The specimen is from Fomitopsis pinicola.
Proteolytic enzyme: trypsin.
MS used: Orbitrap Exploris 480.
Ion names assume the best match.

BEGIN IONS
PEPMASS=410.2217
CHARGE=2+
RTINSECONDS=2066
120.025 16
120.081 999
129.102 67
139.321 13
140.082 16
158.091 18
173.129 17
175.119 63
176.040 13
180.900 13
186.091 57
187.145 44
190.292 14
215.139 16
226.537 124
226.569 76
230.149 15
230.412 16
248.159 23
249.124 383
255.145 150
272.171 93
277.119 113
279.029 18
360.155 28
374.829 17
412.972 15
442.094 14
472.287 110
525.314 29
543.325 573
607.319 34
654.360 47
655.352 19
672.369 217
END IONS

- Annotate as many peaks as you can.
  175.119 y1; 272.171 y2; 472.287 y4; 543.325 y5; 672.369 y6; 277.119 b2; 158.091 y1-NH3; 255.145 y2-NH3; 525.314 y5-H2O; 654.360 y6-H2O; 249.124 a2; 120.081 F immonium

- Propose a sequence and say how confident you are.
  FEASLPR
Posterior probability: 99%

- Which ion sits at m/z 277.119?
  m/z 277.119 is assigned as b2, that is, the first 2 residues (FE), charge 1+.

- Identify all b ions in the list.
  b2.

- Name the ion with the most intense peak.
  m/z 120.081, ion F immonium, the immonium ion of phenylalanine.